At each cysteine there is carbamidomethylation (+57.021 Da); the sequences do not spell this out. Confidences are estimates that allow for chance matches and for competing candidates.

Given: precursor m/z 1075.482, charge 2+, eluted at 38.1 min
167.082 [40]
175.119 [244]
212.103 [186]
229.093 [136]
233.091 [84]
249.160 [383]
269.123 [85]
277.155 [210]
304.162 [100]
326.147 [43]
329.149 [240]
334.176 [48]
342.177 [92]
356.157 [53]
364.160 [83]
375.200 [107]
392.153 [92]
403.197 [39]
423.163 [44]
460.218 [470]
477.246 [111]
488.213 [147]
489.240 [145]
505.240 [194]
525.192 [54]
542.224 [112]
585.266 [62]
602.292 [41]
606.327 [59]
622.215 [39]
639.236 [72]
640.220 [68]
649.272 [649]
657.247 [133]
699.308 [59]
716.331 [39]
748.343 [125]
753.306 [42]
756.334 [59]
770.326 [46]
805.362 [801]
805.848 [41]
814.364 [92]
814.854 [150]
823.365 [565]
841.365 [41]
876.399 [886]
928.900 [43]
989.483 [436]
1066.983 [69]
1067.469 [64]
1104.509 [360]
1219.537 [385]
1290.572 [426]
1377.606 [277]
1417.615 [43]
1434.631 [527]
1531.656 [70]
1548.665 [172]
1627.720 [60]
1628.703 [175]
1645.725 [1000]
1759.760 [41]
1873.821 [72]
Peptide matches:
1. YLGGNPNGSADDIAGVCNAER	0.99
Mods: only the fixed ones
Chemical formula: C87H136N28O34S
Calculated mass: 2148.9494 Da
Explained intensity: 84%
Bonds covered: 19 of 20
Source protein: Phosphoribosylformylglycinamidine synthase subunit PurQ (purQ, Q0RB41)
Location: 175-195
Order not fixed by the main ion series: Y1-L2
Fragment matches:
ion	m/z
y1	175.119
int(NP)	212.103
int(GGN)	229.093
a2	249.160
int(GNP)	269.123
b2	277.155
y2	304.162
int(NPN)	326.147
b3	334.176
int(LGGN)	342.177
int(PNGS)	356.157
y3	375.200
a5	477.246
b5-NH3	488.213
y4	489.240
b5	505.240
int(PNGSAD)	542.224
b6-NH3	585.266
b6	602.292
y5	649.272
b7-NH3	699.308
b7	716.331
y6	748.343
b8-NH3	756.334
y7	805.362
y16-H2O++	814.364
y16-NH3++	814.854
y16++	823.365
y8	876.399
y19-NH3++	928.900
y9	989.483
y10	1104.509
y11	1219.537
y12	1290.572
y13	1377.606
y14	1434.631
y15-NH3	1531.656
y15	1548.665
y16-H2O	1627.720
y16-NH3	1628.703
y16	1645.725
y17	1759.760
y19	1873.821

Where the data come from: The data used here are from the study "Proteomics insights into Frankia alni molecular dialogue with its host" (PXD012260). Source species: Frankia alni ACN14a. Recorded for this sample: strain: ACN14a. Proteins were proteolysed with trypsin. Run on Q Exactive.